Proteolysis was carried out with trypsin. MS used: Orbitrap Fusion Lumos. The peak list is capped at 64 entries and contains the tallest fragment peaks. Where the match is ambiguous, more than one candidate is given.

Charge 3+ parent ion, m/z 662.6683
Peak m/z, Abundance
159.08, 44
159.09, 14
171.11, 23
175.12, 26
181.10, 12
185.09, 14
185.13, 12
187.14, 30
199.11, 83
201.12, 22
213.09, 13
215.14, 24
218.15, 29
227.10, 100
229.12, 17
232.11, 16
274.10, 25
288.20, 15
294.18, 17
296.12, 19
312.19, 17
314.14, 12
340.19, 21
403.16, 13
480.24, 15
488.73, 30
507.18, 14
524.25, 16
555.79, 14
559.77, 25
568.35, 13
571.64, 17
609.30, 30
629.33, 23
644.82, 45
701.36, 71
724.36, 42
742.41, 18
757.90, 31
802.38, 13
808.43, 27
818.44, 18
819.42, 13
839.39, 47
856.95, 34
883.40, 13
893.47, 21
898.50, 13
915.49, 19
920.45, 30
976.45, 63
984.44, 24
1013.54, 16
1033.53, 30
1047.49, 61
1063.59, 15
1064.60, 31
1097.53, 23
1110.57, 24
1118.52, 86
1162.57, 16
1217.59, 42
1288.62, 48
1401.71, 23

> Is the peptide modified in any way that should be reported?
No reportable modification.

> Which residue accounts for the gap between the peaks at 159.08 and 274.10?
The difference is 115.02, which corresponds to aspartate (D), residue mass 115.03.

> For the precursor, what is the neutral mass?
1984.983 Da, which is the difference m/z − 1.00728 multiplied by 3.

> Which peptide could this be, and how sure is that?
SADPTILAVAAHDTGEYVR
Posterior probability: 0.99

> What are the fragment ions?
1118.52 → y10
199.11 → internal PT
701.36 → y13^2+
976.45 → y8
1047.49 → y9
1288.62 → y12
839.39 → y7
644.82 → y12^2+
159.08 → b2
1217.59 → y11
724.36 → y6
856.95 → y16^2+
757.90 → y14^2+
187.14 → internal TI-CO
488.73 → y8^2+
609.30 → y11^2+
808.43 → y15^2+
175.12 → y1
274.10 → b3
559.77 → y10^2+
215.14 → internal TI
1401.71 → y13
171.11 → internal AV
296.12 → internal DPT-H2O
294.18 → internal PTI-H2O
571.64 → y16^3+
312.19 → internal PTI
524.25 → y9^2+
185.09 → internal DP-CO
213.09 → internal DP
185.13 → internal LA
314.14 → internal DPT
181.10 → internal PT-H2O